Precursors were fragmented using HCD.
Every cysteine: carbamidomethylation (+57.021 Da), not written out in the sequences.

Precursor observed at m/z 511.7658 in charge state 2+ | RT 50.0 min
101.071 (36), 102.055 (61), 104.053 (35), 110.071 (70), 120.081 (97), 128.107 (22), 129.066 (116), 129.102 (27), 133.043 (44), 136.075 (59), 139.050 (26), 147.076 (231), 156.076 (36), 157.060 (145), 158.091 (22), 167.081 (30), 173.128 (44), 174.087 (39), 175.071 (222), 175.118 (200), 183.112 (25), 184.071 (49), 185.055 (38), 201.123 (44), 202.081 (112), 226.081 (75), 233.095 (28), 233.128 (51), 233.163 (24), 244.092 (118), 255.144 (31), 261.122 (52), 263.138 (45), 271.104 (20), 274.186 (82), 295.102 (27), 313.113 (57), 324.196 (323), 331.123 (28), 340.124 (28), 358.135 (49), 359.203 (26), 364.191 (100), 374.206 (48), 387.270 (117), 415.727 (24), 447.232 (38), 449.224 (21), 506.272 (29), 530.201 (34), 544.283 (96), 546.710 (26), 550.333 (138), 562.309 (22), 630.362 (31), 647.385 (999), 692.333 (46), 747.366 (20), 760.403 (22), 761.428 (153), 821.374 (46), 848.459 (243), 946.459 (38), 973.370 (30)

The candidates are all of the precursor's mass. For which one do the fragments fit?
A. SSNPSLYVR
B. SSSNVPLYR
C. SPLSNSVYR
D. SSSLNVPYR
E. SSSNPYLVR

(E)
b and y ions with a match: 5 for A, 6 for B, 1 for C, 4 for D and 9 for E.

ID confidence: high, 99%
Interpreted peaks:
  175.118 y1
  274.186 y2
  387.270 y3
  550.333 y4
  647.385 y5
  324.196 y5++
  761.428 y6
  848.459 y7
  175.071 b2
  158.091 y1-NH3
  630.362 y5-NH3
  415.727 y7-H2O++
  157.060 b2-H2O
  244.092 b3-H2O
  358.135 b4-H2O
  147.076 a2
  174.087 int(SN-CO)
  184.071 int(SN-H2O)
  202.081 int(SN)
  233.128 int(PY-CO)
  261.122 int(PY)
  374.206 int(PYL)
  136.075 immonium Y